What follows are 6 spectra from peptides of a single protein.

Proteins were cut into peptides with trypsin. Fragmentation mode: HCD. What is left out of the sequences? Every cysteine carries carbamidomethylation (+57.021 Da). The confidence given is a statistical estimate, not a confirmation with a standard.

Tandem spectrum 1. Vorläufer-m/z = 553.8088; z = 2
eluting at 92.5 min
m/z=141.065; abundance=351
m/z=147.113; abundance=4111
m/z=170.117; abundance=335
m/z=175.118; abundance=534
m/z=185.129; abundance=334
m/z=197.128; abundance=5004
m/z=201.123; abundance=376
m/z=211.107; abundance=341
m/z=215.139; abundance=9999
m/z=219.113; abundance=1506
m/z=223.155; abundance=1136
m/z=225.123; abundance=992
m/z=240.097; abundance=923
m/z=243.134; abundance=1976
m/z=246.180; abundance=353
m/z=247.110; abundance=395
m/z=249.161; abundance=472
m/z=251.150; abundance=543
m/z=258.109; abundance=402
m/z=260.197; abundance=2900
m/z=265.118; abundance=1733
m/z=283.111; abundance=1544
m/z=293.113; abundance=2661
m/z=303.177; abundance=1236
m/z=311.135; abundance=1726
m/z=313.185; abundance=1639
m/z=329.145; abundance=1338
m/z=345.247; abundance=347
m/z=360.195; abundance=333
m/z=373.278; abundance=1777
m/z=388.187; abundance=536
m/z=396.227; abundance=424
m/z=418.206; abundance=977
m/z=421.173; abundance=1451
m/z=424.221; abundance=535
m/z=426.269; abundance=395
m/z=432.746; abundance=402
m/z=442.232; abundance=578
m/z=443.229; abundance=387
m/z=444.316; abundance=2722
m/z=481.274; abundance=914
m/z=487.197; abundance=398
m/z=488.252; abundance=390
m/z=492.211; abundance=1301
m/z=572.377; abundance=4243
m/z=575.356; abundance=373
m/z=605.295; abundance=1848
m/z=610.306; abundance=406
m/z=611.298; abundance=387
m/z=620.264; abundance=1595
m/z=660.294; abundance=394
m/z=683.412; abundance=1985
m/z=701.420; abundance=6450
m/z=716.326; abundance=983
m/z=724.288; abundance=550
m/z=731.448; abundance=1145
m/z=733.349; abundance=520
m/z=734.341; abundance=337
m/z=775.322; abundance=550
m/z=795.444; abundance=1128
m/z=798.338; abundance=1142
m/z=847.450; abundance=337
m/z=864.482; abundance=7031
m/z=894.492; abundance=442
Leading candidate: ELYEQALLK
Chance of being right: 0.99
Explained peaks: 147.11 [y1 +K], 260.20 [y2 +L], 373.28 [y3 +L], 444.32 [y4 +A], 572.38 [y5 +Q], 701.42 [y6 +E], 864.48 [y7 +Y], 432.75 [y7(2+)], 243.13 [b2 +EL], 734.34 [b6], 683.41 [y6-18], 847.45 [y7-17], 225.12 [b2-18], 388.19 [b3-18], 716.33 [b6-18], 215.14 [a2], 185.13 [int AL], 240.10 [int EQ-18], 258.11 [int EQ], 265.12 [int YE-28], 293.11 [int YE], 311.14 [int EQA-18], 313.19 [int QAL], 329.15 [int EQA], 421.17 [int YEQ], 426.27 [int QALL], 442.23 [int EQAL], 492.21 [int YEQA]
Probable second peptide in the scan: EGHYEISLLSDDGAR/3 at m/z 554.60, with 175.12 [y1], 303.18 [y3], 418.21 [y4], 487.20 [b4], 620.26 [y6], 733.35 [y7]

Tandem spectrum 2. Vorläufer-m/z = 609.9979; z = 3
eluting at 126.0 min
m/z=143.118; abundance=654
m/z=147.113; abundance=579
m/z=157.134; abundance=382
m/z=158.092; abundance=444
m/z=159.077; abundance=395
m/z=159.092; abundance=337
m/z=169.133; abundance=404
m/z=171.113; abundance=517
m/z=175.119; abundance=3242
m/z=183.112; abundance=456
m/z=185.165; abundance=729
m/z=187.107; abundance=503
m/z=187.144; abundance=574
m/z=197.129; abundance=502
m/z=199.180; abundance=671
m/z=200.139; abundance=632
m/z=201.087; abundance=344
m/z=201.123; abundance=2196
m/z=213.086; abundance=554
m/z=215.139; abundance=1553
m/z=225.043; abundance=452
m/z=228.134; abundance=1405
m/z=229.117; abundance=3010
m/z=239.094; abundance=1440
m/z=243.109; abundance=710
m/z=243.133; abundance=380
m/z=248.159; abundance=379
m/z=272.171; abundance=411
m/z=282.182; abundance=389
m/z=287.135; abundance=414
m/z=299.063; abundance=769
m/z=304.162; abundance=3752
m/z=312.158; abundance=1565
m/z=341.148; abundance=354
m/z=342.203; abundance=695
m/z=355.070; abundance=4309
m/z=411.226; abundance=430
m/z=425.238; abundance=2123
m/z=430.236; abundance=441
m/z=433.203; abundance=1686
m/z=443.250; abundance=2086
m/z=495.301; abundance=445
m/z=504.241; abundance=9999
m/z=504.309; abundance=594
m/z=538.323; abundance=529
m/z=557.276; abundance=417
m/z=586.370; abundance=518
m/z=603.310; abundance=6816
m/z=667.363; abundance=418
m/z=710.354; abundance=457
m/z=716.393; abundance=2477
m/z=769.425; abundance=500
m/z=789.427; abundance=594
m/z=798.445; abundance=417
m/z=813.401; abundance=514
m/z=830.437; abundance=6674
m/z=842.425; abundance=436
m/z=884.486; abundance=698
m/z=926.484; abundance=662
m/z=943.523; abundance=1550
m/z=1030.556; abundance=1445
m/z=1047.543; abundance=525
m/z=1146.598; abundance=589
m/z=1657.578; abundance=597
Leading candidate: IDITLNQSLNLVAEER
Chance of being right: 0.99
Explained peaks: 175.12 [y1 +R], 304.16 [y2 +E], 433.20 [y3 +E], 504.24 [y4 +A], 603.31 [y5 +V], 716.39 [y6 +L], 830.44 [y7 +N], 943.52 [y8 +L], 1030.56 [y9 +S], 229.12 [b2 +ID], 342.20 [b3 +I], 443.25 [b4 +T], 798.45 [b7 +LNQ], 158.09 [y1-17], 287.14 [y2-17], 813.40 [y7-17], 926.48 [y8-17], 425.24 [b4-18], 538.32 [b5-18], 201.12 [a2], 143.12 [int VA-28], 171.11 [int VA], 187.14 [int IT-28], 197.13 [int IT-18], 200.14 [int LN-28], 201.09 [int AE], 215.14 [int IT], 228.13 [int LN], 243.11 [int NQ]

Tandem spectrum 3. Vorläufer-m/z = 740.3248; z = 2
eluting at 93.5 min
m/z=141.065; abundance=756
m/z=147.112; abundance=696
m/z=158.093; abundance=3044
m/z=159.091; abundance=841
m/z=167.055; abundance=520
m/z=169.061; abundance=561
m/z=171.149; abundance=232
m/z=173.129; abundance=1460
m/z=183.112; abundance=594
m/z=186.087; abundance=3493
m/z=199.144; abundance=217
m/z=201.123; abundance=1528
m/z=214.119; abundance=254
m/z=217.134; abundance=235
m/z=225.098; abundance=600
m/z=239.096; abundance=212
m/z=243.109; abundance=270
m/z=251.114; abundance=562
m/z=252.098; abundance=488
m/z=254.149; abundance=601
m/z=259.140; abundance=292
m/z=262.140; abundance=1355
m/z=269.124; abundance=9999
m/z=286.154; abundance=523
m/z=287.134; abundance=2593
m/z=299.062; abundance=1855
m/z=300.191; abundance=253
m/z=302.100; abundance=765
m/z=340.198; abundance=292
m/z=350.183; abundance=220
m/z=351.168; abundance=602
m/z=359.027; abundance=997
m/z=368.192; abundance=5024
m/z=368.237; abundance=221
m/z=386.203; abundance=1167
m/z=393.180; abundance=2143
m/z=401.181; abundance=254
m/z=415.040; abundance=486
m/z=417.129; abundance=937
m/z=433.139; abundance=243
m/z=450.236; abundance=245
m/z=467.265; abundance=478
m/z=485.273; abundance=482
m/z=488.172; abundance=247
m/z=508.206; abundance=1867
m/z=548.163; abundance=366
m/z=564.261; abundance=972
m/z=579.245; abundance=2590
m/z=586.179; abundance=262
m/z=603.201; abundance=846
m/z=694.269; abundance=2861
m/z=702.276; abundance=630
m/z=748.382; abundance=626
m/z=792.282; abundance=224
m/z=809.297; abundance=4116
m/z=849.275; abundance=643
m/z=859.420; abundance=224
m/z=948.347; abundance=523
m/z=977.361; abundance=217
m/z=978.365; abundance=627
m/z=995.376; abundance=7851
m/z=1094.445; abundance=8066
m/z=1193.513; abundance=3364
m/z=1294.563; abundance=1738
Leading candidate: NATVVWDDADMDK
Chance of being right: 0.99
Explained peaks: 147.11 [y1 +K], 262.14 [y2 +D], 393.18 [y3 +M], 508.21 [y4 +D], 579.25 [y5 +A], 694.27 [y6 +D], 809.30 [y7 +D], 995.38 [y8 +W], 1094.45 [y9 +V], 1193.51 [y10 +V], 1294.56 [y11 +T], 186.09 [b2 +NA], 287.13 [b3 +T], 386.20 [b4 +V], 485.27 [b5 +V], 977.36 [y8-18], 169.06 [b2-17], 269.12 [b3-18], 368.19 [b4-18], 467.27 [b5-18], 158.09 [a2], 259.14 [a3], 171.15 [int VV-28], 173.13 [int TV-28], 183.11 [int TV-18], 199.14 [int VV], 201.12 [int TV], 286.15 [int VW], 300.19 [int TVV], 302.10 [int DDA], 401.18 [int VWD], 433.14 [int DADM], 159.09 [immonium W]

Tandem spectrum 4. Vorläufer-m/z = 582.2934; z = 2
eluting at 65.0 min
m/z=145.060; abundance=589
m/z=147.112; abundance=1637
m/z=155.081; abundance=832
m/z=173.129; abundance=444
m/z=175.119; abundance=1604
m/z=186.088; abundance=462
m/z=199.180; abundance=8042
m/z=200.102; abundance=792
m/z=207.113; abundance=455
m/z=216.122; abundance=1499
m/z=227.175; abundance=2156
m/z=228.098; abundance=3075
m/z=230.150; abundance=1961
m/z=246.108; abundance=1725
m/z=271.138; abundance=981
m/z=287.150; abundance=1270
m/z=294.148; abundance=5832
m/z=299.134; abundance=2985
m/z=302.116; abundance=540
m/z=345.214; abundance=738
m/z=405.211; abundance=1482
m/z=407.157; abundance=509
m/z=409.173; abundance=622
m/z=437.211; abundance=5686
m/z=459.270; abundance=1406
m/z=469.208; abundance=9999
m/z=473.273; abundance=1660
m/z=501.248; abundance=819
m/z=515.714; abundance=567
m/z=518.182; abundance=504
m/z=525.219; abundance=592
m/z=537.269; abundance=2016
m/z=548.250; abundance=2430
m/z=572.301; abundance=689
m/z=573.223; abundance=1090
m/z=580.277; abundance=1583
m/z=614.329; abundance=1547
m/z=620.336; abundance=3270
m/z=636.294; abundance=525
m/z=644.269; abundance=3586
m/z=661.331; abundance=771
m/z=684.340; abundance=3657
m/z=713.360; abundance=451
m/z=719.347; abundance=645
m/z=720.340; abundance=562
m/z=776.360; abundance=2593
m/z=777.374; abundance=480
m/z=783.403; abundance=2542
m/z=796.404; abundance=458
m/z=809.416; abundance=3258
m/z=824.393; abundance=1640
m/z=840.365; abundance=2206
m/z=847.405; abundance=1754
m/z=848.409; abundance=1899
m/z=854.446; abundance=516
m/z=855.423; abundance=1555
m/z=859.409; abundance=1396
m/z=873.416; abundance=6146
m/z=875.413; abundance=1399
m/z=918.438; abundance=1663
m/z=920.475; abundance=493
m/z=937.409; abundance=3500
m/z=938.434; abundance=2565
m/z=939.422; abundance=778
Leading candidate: ILPGM[Oxidation]NLDM[Oxidation]K
Chance of being right: 0.99
Explained peaks: 147.11 [y1 +K], 294.15 [y2 +M[Oxidation]], 409.17 [y3 +D], 636.29 [y5 +NL], 840.37 [y7 +GM[Oxidation]], 937.41 [y8 +P], 469.21 [y8(2+)], 227.18 [b2 +IL], 230.15 [y2-64], 572.30 [y5-64], 776.36 [y7-64], 873.42 [y8-64], 437.21 [y8-64(2+)], 199.18 [a2], 302.12 [int PGM[Oxidation]], 644.27 [int PGM[Oxidation]NLD]

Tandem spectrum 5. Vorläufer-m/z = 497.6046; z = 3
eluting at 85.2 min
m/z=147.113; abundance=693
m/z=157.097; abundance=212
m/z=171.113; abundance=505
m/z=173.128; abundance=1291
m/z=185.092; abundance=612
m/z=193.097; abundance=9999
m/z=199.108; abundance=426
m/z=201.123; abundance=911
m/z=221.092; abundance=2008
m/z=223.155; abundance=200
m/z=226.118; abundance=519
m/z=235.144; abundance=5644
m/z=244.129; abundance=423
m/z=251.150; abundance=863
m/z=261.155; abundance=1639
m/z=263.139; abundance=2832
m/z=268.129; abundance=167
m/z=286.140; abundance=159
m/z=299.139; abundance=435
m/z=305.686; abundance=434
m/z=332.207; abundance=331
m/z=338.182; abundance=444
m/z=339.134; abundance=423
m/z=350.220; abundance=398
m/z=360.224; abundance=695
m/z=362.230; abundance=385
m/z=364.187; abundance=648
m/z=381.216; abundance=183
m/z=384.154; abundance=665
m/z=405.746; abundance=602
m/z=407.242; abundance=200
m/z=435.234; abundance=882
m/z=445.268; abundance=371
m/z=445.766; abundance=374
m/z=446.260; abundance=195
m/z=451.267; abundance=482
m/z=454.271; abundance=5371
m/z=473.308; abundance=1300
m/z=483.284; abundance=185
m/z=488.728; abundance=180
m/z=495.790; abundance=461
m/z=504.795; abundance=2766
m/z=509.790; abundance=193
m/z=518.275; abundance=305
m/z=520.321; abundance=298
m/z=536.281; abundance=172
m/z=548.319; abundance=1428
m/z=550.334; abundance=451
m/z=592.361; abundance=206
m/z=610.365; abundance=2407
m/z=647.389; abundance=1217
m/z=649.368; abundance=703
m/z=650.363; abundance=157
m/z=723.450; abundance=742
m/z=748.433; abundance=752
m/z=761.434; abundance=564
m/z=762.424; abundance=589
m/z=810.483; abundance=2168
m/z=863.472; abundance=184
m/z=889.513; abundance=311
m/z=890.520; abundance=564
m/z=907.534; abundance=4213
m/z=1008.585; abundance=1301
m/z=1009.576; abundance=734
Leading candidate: GYYVTPSIHLVNK
Chance of being right: 0.99
Explained peaks: 147.11 [y1 +K], 261.16 [y2 +N], 360.22 [y3 +V], 473.31 [y4 +L], 610.37 [y5 +H], 305.69 [y5(2+)], 723.45 [y6 +I], 362.23 [y6(2+)], 810.48 [y7 +S], 405.75 [y7(2+)], 907.53 [y8 +P], 454.27 [y8(2+)], 1008.59 [y9 +T], 504.80 [y9(2+)], 221.09 [b2 +GY], 384.15 [b3 +Y], 244.13 [y2-17], 445.27 [y8-18(2+)], 495.79 [y9-18(2+)], 193.10 [a2], 157.10 [int PS-28], 171.11 [int TP-28], 173.13 [int VT-28], 185.09 [int PS], 199.11 [int TP], 201.12 [int VT], 223.16 [int IH-28], 235.14 [int YV-28], 251.15 [int IH], 263.14 [int YV], 268.13 [int TPS-18], 286.14 [int TPS], 338.18 [int SIH], 350.22 [int HLV], 364.19 [int YVT], 435.23 [int PSIH], 451.27 [int SIHL], 548.32 [int PSIHL], 647.39 [int PSIHLV], 445.77 [y8-18(2+) 13C]

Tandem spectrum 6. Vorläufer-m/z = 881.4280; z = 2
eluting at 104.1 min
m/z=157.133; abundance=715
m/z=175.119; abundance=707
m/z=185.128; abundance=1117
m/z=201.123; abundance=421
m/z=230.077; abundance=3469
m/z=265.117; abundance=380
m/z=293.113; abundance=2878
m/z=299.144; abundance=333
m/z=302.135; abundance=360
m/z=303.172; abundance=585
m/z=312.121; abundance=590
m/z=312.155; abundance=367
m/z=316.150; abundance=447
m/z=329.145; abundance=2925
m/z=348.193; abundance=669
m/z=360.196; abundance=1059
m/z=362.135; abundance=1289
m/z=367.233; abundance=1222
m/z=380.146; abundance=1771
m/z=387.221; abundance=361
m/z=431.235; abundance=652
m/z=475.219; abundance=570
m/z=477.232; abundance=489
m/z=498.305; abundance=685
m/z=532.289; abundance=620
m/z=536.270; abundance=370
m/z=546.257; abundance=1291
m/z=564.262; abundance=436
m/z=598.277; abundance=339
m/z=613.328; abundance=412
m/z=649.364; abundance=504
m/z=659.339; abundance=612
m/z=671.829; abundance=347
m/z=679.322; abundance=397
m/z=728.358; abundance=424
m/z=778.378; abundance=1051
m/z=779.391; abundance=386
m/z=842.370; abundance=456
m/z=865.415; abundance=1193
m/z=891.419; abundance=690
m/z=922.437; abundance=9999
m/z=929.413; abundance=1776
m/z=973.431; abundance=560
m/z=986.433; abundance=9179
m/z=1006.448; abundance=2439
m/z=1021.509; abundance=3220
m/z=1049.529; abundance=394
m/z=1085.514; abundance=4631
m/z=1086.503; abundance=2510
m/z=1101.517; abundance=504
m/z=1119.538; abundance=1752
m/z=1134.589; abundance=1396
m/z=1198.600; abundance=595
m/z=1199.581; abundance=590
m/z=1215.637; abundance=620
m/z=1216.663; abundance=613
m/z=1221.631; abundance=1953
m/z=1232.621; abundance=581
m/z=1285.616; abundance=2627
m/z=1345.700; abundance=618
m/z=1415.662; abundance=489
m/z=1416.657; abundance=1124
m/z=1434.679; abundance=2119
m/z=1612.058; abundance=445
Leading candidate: AIYESLVGSYM[Oxidation]TAGQR
Chance of being right: 0.99
Explained peaks: 175.12 [y1 +R], 303.17 [y2 +Q], 360.20 [y3 +G], 431.24 [y4 +A], 532.29 [y5 +T], 679.32 [y6 +M[Oxidation]], 842.37 [y7 +Y], 929.41 [y8 +S], 986.43 [y9 +G], 1085.51 [y10 +V], 1198.60 [y11 +L], 1285.62 [y12 +S], 185.13 [b2 +AI], 348.19 [b3 +Y], 477.23 [b4 +E], 564.26 [b5 +S], 778.38 [y7-64], 865.42 [y8-64], 922.44 [y9-64], 1021.51 [y10-64], 1134.59 [y11-64], 546.26 [b5-18], 659.34 [b6-18], 157.13 [a2], 536.27 [a5], 362.14 [int YES-18], 380.15 [int YES]

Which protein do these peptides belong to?
N-succinylglutamate 5-semialdehyde dehydrogenase (B9G79_17635, A0A1Z3NCT5, Bdellovibrio bacteriovorus).

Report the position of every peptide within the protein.
IDITLNQSLNLVAEER (117-132), NATVVWDDADMDK (262-274), AIYESLVGSYMTAGQR (275-290), GYYVTPSIHLVNK (368-380), ELYEQALLK (429-437), ILPGMNLDMK (496-505).

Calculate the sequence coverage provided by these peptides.
77 of its 505 residues (15%).